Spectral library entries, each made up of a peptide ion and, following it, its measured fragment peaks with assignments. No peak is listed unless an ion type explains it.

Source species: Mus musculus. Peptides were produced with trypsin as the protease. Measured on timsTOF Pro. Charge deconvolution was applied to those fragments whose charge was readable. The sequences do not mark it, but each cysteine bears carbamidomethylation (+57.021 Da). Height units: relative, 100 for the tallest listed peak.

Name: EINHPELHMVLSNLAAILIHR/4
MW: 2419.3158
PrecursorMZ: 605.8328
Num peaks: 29
312.178 8 y2
425.258 40 y3
466.240 12 a4
477.236 4 b8-NH3++
477.737 5 b8-NH3++ iso1
494.235 7 b4
521.318 7 y4-NH3
538.341 82 y4
651.427 70 y5
691.845 7 b12-H2O++
722.463 100 y6
725.926 6 y13++
793.502 31 y7
833.420 15 b7
840.933 5 b15-H2O++
906.581 5 y8
941.996 6 b17++
970.477 5 b8
1084.498 16 b9-NH3
1101.516 27 b9
1172.590 19 a10
1182.568 18 b10-H2O
1200.581 24 b10
1313.663 15 b11
1400.699 31 b12
1496.735 66 b13-H2O
1514.745 50 b13
1627.816 46 b14
1698.865 29 b15
How sure: 0.99